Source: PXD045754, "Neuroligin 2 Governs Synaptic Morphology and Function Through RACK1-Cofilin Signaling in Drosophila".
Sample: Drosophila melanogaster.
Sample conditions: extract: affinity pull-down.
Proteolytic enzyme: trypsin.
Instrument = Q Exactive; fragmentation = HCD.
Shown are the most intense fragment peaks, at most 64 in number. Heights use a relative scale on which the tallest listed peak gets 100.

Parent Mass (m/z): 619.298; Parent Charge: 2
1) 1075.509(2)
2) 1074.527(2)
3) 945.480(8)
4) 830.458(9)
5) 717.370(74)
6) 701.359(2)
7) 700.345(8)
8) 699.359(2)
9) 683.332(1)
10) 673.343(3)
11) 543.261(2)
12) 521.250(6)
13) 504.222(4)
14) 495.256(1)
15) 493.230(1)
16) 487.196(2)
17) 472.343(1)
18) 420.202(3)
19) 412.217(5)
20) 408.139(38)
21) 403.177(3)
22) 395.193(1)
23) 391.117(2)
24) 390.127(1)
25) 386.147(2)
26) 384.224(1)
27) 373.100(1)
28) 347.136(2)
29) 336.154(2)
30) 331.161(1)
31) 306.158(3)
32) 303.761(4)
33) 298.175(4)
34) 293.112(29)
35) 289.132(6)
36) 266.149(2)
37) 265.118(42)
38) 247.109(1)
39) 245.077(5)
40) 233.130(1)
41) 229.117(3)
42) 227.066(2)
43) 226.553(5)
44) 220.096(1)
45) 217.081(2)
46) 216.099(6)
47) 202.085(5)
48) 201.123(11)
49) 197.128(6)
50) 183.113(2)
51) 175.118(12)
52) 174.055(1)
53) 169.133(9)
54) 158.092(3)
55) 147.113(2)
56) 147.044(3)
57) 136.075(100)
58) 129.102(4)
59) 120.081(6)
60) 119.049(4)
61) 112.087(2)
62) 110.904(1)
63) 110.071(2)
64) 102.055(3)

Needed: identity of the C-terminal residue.
Arginine (R)

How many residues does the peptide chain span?
It contains 10 residues.

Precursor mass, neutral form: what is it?
It comes to 1236.581 Da, via (m/z − 1.00728) × 2.

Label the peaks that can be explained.
m/z 175.118: y1
m/z 306.158: y2
m/z 420.202: y3
m/z 521.250: y4
m/z 717.370: y6
m/z 830.458: y7
m/z 945.480: y8
m/z 1074.527: y9
m/z 293.112: b2
m/z 408.139: b3
m/z 158.092: y1-NH3
m/z 289.132: y2-NH3
m/z 403.177: y3-NH3
m/z 504.222: y4-NH3
m/z 699.359: y6-H2O
m/z 700.345: y6-NH3
m/z 390.127: b3-H2O
m/z 265.118: a2
m/z 169.133: internal-PV-CO
m/z 183.113: internal-VT-H2O
m/z 197.128: internal-PV
m/z 201.123: internal-VT
m/z 216.099: internal-TN
m/z 217.081: internal-ED-CO
m/z 227.066: internal-ED-H2O
m/z 229.117: internal-DI
m/z 245.077: internal-ED
m/z 298.175: internal-PVT
m/z 347.136: internal-TNM
m/z 412.217: internal-PVTN
m/z 543.261: internal-PVTNM
m/z 102.055: E immonium
m/z 112.087: R-NH3 immonium
m/z 136.075: Y immonium

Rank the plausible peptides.
YEDIPVTNMR
Chance of being right: 0.99
Not ruled out: none

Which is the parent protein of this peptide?
dihydrolipoyllysine-residue acetyltransferase (Dlat, Q9VM14), residues 283 to 292.